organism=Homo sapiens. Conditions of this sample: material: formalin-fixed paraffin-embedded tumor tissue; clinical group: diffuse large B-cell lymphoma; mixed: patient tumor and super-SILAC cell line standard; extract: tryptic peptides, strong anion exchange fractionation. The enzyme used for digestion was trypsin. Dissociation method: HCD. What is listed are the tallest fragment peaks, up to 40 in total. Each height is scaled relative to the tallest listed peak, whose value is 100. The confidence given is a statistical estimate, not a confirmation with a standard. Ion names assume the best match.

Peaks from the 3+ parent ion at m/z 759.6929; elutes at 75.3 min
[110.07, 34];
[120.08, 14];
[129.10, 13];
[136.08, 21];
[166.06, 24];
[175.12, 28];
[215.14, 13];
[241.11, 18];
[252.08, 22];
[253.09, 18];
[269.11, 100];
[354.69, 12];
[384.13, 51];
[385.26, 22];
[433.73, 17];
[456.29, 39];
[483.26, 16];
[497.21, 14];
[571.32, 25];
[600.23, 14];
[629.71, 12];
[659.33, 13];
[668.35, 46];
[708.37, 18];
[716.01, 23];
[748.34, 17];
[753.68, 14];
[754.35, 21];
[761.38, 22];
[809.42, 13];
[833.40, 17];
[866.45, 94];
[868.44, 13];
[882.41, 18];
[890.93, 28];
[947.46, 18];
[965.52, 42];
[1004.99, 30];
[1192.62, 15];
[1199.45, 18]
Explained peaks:
175.12 y1+ +R
385.26 y3+ +PI
456.29 y4+ +A
571.32 y5+ +D
708.37 y6+ +H
354.69 y6++
809.42 y7+ +T
866.45 y8+ +G
433.73 y8++
965.52 y9+ +V
483.26 y9++
1192.62 y11+ +NL
833.40 y15++
890.93 y16++ +N(deam)
947.46 y17++ +L
1004.99 y18++ +D
716.01 y19+++ +H
269.11 b2+ +MH
384.13 b3+ +D
497.21 b4+ +L
1199.45 b10+
600.23 b10++
882.41 y16-NH3++
241.11 a2+
753.68 precursor-H2O+++
253.09 int(HD)
110.07 H immonium
Match: MHDLN(deam)TDQENLVGTHDAPIR
Certainty: about even
Other candidates: MHDLNTDQEN(deam)LVGTHDAPIR, less likely; MHDLNTDQ(deam)ENLVGTHDAPIR, less likely
The peaks do not settle the modification site.
Source protein: Mitotic checkpoint protein BUB3 (BUB3, O43684)
Position in protein: 81-100
Observed mass: 2276.057 Da